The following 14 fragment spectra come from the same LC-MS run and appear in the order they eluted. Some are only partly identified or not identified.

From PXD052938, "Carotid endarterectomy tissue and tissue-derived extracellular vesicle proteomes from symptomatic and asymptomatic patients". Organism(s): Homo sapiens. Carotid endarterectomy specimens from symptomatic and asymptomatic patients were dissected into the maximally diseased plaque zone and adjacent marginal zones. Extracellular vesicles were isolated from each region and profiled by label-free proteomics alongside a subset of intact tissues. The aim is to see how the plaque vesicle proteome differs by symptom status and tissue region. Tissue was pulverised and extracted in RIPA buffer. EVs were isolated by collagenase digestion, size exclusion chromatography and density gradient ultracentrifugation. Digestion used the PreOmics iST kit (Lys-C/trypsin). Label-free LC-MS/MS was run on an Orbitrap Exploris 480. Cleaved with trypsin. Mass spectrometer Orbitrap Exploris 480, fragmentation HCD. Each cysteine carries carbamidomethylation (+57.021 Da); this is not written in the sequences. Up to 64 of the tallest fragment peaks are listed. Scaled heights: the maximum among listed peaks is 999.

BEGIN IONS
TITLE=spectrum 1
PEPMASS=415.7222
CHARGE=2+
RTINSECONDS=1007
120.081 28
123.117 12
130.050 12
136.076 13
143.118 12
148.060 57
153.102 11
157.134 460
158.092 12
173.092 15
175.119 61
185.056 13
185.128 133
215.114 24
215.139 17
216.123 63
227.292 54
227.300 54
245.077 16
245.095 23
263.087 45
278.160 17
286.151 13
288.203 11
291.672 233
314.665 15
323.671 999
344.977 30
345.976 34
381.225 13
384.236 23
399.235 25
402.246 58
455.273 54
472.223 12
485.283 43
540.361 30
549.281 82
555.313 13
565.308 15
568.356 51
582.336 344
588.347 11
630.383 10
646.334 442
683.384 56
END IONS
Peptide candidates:
1. RNLALDE, 0.55
Fragment ions: 148.06 y1 +E; 263.09 y2 +D; 384.24 b3 +RNL; 455.27 b4 +A; 568.36 b5 +L; 683.38 b6 +D; 130.05 y1-H2O; 245.08 y2-H2O; 540.36 a5

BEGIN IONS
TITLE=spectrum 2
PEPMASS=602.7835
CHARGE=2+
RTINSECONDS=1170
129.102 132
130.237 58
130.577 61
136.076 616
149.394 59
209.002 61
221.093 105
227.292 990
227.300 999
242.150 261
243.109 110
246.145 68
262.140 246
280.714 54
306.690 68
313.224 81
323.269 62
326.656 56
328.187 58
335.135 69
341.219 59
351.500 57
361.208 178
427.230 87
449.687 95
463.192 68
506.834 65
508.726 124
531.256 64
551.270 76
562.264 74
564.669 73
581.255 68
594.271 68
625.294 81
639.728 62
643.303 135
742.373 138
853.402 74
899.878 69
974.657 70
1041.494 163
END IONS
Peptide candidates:
1. YGNQVSEHTLG, 0.99
Fragment ions: 427.23 y4; 643.30 y6 +SE; 742.37 y7 +V; 1041.49 y10 +GNQ; 221.09 b2 +YG; 335.14 b3 +N; 463.19 b4 +Q; 562.26 b5 +V; 508.73 b9^2; 625.29 y6-H2O; 853.40 y8-NH3; 449.69 b8-NH3^2; 594.27 p-NH3^2; 136.08 imm Y

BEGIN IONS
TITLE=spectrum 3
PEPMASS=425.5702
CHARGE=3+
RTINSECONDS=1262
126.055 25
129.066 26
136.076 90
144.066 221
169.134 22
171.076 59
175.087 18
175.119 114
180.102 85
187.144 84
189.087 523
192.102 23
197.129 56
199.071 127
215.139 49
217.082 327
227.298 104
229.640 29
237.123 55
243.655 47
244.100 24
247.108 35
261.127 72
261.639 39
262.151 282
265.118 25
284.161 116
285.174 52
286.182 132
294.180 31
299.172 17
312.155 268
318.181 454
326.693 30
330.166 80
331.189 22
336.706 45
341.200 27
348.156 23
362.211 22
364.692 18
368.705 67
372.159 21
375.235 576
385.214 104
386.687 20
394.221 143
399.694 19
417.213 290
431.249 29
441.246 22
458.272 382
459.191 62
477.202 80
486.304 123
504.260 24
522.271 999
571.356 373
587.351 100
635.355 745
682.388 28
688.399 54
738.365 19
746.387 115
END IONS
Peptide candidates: no peptide assigned

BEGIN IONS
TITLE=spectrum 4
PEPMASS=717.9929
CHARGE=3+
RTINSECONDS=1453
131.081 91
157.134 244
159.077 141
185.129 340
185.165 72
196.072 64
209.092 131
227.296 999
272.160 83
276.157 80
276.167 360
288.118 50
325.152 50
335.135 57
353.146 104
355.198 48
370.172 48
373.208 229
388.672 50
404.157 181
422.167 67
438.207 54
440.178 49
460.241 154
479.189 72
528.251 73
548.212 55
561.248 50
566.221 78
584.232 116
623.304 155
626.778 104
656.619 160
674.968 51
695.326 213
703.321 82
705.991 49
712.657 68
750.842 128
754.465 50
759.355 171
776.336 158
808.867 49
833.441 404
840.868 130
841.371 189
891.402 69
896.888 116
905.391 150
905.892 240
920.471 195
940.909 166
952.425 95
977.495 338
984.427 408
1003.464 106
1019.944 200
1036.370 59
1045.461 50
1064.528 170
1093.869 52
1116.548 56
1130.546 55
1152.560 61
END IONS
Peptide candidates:
1. LASAEM[Dioxidation]QGSELQVTM[Oxidation]HDTR, 0.90
Fragment ions: 276.17 y2 +TR; 528.25 y4 +HD; 776.34 y6 +TM[Oxidation]; 388.67 y6^2; 438.21 y7^2 +V; 1003.46 y8 +Q; 1116.55 y9 +L; 623.30 y10^2 +E; 695.33 y12^2 +GS; 759.36 y13^2 +Q; 840.87 y14^2 +M[Dioxidation]; 905.39 y15^2 +E; 940.91 y16^2 +A; 984.43 y17^2 +S; 656.62 y17^3; 1019.94 y18^2 +A; 185.13 b2 +LA; 272.16 b3 +S; 750.84 y13-NH3^2; 808.87 y14-CH4SO^2; 952.43 y17-CH4SO^2; 157.13 a2; 288.12 internal SAE; 841.37 y14^2 isotope; 905.89 y15^2 isotope

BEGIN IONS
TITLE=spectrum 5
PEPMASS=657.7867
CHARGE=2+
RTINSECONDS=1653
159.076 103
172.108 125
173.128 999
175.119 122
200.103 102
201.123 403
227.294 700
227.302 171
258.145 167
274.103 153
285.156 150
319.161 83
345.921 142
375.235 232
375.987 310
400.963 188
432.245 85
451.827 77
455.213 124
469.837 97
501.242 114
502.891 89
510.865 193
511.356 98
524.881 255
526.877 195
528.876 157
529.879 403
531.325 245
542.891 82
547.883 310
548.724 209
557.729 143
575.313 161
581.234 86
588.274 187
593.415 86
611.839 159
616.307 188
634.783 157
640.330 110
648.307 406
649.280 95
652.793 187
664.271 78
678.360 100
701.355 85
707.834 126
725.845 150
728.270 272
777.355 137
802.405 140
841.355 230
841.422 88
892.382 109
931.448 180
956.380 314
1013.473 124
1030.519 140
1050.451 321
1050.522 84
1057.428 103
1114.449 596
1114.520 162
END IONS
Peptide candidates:
1. SLGTDLM[Oxidation]NEM[Dioxidation]R, 0.85
Fragment ions: 175.12 y1 +R; 581.23 y4 +NEM[Dioxidation]; 728.27 y5 +M[Oxidation]; 841.36 y6 +L; 956.38 y7 +D; 1057.43 y8 +T; 1114.45 y9 +G; 557.73 y9^2; 201.12 b2 +SL; 258.15 b3 +G; 664.27 y5-CH4SO; 777.36 y6-CH4SO; 892.38 y7-CH4SO; 1050.45 y9-CH4SO; 548.72 y9-H2O^2; 173.13 a2; 649.28 p-NH3^2; 274.10 internal GTD

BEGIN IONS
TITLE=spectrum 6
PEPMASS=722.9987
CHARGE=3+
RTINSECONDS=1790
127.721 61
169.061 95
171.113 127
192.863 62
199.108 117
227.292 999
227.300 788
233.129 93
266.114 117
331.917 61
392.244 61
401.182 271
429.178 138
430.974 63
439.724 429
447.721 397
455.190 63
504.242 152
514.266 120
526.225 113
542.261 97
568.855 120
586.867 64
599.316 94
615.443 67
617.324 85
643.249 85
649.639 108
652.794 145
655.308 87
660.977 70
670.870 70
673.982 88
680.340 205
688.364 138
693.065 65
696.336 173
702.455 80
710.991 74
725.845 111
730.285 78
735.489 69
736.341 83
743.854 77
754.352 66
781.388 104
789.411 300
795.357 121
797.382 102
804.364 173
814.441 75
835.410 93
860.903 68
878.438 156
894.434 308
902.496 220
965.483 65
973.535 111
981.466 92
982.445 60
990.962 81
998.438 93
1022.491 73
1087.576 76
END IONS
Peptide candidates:
1. EGPYIGHVM[Dioxidation]EGSPTGTTVM[Oxidation]R, 0.40
Fragment ions: 680.34 y6; 781.39 y7 +T; 878.44 y8 +P; 439.72 y8^2; 1022.49 y10 +GS; 804.36 y15^2; 860.90 y16^2 +I; 990.96 y18^2 +PY; 660.98 y18^3; 754.35 b7; 814.44 y8-CH4SO; 795.36 y15-H2O^2; 982.45 y18-NH3^2; 169.06 b2-H2O; 266.11 b3-H2O; 429.18 b4-H2O; 542.26 b5-H2O; 736.34 b7-H2O; 835.41 b8-H2O; 998.44 b9-H2O

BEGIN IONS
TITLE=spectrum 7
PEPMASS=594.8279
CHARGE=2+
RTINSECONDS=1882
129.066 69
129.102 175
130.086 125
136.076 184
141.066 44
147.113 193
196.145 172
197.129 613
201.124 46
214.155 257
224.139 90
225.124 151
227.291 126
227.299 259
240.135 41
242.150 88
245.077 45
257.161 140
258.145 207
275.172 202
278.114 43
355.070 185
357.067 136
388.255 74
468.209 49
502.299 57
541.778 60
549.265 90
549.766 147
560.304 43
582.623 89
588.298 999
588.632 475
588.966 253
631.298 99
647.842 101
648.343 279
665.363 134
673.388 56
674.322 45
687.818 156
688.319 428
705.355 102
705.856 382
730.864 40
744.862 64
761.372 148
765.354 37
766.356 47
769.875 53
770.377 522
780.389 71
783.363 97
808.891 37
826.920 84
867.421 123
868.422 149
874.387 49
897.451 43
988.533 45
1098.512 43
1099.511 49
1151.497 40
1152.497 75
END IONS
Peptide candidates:
1. LSSEVILENGK, 0.70
Fragment ions: 147.11 y1 +K; 560.30 y5; 673.39 y6 +I; 988.53 y9 +SEV; 201.12 b2 +LS; 129.10 y1-H2O; 130.09 y1-NH3

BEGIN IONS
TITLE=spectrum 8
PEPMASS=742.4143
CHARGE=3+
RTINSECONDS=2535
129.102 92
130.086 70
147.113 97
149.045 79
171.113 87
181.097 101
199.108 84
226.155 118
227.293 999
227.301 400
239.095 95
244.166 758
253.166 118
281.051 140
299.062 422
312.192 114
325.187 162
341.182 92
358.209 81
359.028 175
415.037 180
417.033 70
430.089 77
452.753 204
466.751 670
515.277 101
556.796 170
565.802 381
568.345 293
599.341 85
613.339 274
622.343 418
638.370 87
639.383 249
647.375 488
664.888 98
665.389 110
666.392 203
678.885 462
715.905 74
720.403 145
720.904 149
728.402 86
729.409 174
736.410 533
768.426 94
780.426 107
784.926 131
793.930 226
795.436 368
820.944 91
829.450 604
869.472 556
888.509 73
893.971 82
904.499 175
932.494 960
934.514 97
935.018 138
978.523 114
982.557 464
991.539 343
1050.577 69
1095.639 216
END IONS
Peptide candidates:
1. LRVAPEEHPTLLTEAPLNPK, 0.99
Fragment ions: 147.11 y1 +K; 244.17 y2 +P; 358.21 y3 +N; 568.35 y5 +PL; 639.38 y6 +A; 768.43 y7 +E; 869.47 y8 +T; 982.56 y9 +L; 1095.64 y10 +L; 647.38 y12^2 +PT; 715.91 y13^2 +H; 780.43 y14^2 +E; 978.52 y18^2; 666.39 b6; 795.44 b7 +E; 932.49 b8 +H; 466.75 b8^2; 515.28 b9^2 +P; 565.80 b10^2 +T; 622.34 b11^2 +L; 678.89 b12^2 +L; 729.41 b13^2 +T; 793.93 b14^2 +E; 829.45 b15^2 +A; 934.51 b17^2 +PL; 991.54 b18^2 +N; 129.10 y1-H2O; 130.09 y1-NH3; 226.16 y2-H2O; 341.18 y3-NH3; 638.37 y12-H2O^2; 253.17 b2-NH3; 325.19 b6-NH3^2; 556.80 b10-H2O^2; 613.34 b11-H2O^2; 720.40 b13-H2O^2; 784.93 b14-H2O^2; 820.94 b15-NH3^2; 904.50 a8; 736.41 p-H2O^3; 171.11 internal VA; 181.10 internal PT-H2O; 199.11 internal PT; 312.19 internal PTL; 720.90 b13-H2O^2 isotope; 935.02 b17^2 isotope

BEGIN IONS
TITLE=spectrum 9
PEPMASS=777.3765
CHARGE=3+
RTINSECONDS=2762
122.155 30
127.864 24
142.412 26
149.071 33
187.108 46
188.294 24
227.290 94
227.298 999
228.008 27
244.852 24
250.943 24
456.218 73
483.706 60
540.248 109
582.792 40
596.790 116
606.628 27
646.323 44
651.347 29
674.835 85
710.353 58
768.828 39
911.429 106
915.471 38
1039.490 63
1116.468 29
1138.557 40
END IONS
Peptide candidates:
1. DVNGDGRHDLLVGAPLYM[Oxidation]ESR, 0.75
2. DVNGDGRHDLLVGAP[Oxidation]LYMESR, 0.10
Positional isomers that this scan does not fully resolve.
Fragment ions under the best match: 911.43 y7; 456.22 y7^2; 1039.49 y9 +GA; 1138.56 y10 +V; 915.47 y16^2; 483.71 b9^2; 540.25 b10^2 +L; 596.79 b11^2 +L; 646.32 b12^2 +V; 674.84 b13^2 +G; 710.35 b14^2 +A; 187.11 a2

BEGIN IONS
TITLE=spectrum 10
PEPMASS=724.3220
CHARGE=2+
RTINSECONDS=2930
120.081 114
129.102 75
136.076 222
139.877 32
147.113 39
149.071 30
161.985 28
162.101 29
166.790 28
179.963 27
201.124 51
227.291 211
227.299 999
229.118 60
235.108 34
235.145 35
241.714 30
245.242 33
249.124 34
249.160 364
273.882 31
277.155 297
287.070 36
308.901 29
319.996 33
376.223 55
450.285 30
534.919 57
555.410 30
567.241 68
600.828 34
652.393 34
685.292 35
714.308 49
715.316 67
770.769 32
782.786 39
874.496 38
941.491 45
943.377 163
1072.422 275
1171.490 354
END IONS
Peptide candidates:
1. IYVENDFSW[Dioxidation]DK, 0.85
Fragment ions: 147.11 y1 +K; 567.24 y4 +SW[Dioxidation]D; 714.31 y5 +F; 943.38 y7 +ND; 1072.42 y8 +E; 1171.49 y9 +V; 277.16 b2 +IY; 376.22 b3 +V; 129.10 y1-H2O; 249.16 a2; 715.32 p-H2O^2; 201.12 internal VE-CO; 229.12 internal VE; 235.11 internal FS; 120.08 imm F; 136.08 imm Y

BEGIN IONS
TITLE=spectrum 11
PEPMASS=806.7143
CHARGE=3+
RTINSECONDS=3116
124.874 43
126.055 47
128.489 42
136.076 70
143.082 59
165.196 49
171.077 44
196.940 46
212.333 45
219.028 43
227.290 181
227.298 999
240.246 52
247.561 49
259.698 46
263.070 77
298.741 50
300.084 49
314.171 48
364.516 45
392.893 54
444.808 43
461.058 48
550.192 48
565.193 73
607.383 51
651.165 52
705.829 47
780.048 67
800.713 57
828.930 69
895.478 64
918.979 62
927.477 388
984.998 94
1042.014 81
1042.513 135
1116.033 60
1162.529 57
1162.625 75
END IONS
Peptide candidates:
1. STM[Oxidation]DNPTTTQYASLM[Oxidation]HSFILK, 0.40
Fragment ions: 607.38 y5; 1162.63 y10; 927.48 y16^2; 1042.01 y18^2 +DN; 565.19 b5; 895.48 y16-CH4SO^2; 171.08 b2-H2O; 800.71 p-H2O^3; 136.08 imm Y; 1042.51 y18^2 isotope

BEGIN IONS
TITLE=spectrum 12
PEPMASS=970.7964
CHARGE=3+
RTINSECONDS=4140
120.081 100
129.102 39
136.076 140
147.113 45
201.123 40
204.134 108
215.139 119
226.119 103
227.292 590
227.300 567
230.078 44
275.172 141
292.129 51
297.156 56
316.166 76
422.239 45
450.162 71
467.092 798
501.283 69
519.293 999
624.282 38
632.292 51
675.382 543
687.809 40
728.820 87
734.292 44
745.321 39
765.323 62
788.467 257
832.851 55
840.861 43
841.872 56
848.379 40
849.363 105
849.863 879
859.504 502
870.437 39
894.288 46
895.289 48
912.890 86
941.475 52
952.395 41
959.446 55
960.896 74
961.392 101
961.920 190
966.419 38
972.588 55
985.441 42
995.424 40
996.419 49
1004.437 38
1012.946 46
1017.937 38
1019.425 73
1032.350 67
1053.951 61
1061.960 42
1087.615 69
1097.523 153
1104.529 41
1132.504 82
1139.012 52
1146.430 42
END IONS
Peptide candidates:
1. FGSAM[Oxidation]AH[Oxidation]LGDLNQDGYNDIAIGVPFAGK, 0.70
Fragment ions: 147.11 y1 +K; 204.13 y2 +G; 275.17 y3 +A; 422.24 y4 +F; 519.29 y5 +P; 675.38 y7 +GV; 788.47 y8 +I; 859.50 y9 +A; 972.59 y10 +I; 1087.62 y11 +D; 292.13 b3 +FGS; 734.29 b7; 1019.43 b10 +LGD; 1132.50 b11 +L; 687.81 b13^2 +NQ; 745.32 b14^2 +D; 1061.96 b20^2; 129.10 y1-H2O; 765.32 b15-NH3^2; 960.90 b18-H2O^2; 961.39 b18-NH3^2; 1017.94 b19-NH3^2; 230.08 internal ND; 316.17 internal PFA; 450.16 internal DGYN; 120.08 imm F; 136.08 imm Y

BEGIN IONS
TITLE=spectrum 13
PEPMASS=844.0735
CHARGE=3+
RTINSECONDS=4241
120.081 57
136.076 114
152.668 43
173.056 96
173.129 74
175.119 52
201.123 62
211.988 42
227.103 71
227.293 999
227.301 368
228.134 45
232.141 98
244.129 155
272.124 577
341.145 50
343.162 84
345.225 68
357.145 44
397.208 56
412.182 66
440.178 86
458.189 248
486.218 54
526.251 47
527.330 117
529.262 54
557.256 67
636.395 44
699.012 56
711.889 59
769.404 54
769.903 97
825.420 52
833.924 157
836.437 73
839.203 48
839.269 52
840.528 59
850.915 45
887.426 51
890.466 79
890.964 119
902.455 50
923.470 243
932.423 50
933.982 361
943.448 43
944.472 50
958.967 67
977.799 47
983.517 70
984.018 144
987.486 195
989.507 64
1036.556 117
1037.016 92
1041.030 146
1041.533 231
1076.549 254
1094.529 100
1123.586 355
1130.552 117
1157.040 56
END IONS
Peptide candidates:
1. DGVADVSIEDSVISLSGDH[Oxidation]CIIGR, 0.35
Fragment ions: 175.12 y1 +R; 232.14 y2 +G; 345.23 y3 +I; 943.45 y8; 887.43 y16^2; 987.49 y18^2 +SI; 1037.02 y19^2 +V; 1094.53 y20^2 +D; 173.06 b2 +DG; 272.12 b3 +V; 343.16 b4 +A; 458.19 b5 +D; 557.26 b6 +V; 440.18 b5-H2O; 244.13 a3; 529.26 a6; 228.13 internal GVA

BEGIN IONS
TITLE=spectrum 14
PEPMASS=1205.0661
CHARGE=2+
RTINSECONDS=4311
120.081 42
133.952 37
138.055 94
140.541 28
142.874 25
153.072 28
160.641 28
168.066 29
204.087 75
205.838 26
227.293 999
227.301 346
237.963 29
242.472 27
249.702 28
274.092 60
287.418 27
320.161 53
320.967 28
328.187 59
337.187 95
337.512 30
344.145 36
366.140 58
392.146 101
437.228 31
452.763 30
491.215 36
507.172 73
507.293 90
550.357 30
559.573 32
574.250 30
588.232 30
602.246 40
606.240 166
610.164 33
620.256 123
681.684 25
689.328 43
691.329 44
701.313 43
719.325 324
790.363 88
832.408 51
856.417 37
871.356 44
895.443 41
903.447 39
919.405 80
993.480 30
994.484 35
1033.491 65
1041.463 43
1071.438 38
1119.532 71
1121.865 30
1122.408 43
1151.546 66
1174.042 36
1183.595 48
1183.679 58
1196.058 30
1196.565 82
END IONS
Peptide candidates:
1. IDFEDVIAEPEGTHSFDGIW[Trp->Kynurenin]K, 0.75
Fragment ions: 337.19 y2 +W[Trp->Kynurenin]K; 507.29 y4 +GI; 856.42 y7 +SFD; 993.48 y8 +H; 1151.55 y10 +GT; 689.33 y12^2 +PE; 895.44 y16^2; 620.26 b5; 719.33 b6 +V; 832.41 b7 +I; 903.45 b8 +A; 320.16 y2-NH3; 602.25 b5-H2O; 701.31 b6-H2O; 691.33 a6; 1196.06 p-H2O^2; 328.19 internal DVI; 344.15 internal EDV; 392.15 internal DFE; 491.22 internal FEDV; 507.17 internal DFED; 120.08 imm F; 994.48 y8 isotope; 1196.57 p-H2O^2 isotope